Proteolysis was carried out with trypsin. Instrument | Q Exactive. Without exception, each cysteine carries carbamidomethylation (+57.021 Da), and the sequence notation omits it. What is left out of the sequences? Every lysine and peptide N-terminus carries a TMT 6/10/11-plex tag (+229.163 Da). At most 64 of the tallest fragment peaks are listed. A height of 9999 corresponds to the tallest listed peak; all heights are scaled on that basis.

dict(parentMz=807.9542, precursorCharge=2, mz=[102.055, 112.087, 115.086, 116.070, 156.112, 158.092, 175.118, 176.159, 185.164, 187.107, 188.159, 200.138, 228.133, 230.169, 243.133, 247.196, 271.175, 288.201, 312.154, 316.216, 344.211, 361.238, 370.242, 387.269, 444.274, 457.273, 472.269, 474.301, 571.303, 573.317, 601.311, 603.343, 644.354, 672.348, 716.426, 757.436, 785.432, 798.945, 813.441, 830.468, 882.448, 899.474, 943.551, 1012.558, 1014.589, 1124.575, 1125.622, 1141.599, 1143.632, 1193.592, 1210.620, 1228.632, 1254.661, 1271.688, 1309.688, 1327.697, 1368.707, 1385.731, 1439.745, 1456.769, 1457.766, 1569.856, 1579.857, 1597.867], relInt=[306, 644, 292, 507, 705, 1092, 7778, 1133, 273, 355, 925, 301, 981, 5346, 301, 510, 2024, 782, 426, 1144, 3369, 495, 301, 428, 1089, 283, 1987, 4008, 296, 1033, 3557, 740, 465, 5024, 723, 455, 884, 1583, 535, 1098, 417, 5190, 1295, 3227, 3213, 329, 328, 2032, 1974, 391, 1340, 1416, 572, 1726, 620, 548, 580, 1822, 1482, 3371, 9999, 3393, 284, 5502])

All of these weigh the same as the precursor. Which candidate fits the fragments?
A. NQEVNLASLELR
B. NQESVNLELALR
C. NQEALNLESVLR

The peptide is NQEALNLESVLR (C).

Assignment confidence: 99%
Assigned peaks: 102.055 (E immonium) | 112.087 (R-17 immonium) | 158.092 (y1-17) | 175.118 (y1) | 187.107 (internal SV) | 200.138 (internal LN-28) | 228.133 (internal LN) | 230.169 (tag ion) | 243.133 (internal LE) | 271.175 (y2-17) | 288.201 (y2) | 316.216 (a1) | 344.211 (b1) | 370.242 (y3-17) | 387.269 (y3) | 444.274 (a2) | 457.273 (y4-17) | 472.269 (b2) | 474.301 (y4) | 573.317 (a3) | 601.311 (b3) | 603.343 (y5) | 644.354 (a4) | 672.348 (b4) | 716.426 (y6) | 757.436 (a5) | 785.432 (b5) | 798.945 (parent-18^2+) | 813.441 (y7-17) | 830.468 (y7) | 882.448 (b6-17) | 899.474 (b6) | 943.551 (y8) | 1012.558 (b7) | 1014.589 (y9) | 1124.575 (b8-17) | 1125.622 (y10-18) | 1141.599 (b8) | 1143.632 (y10) | 1210.620 (b9-18) | 1228.632 (b9) | 1254.661 (y11-17) | 1271.688 (y11) | 1309.688 (b10-18) | 1327.697 (b10)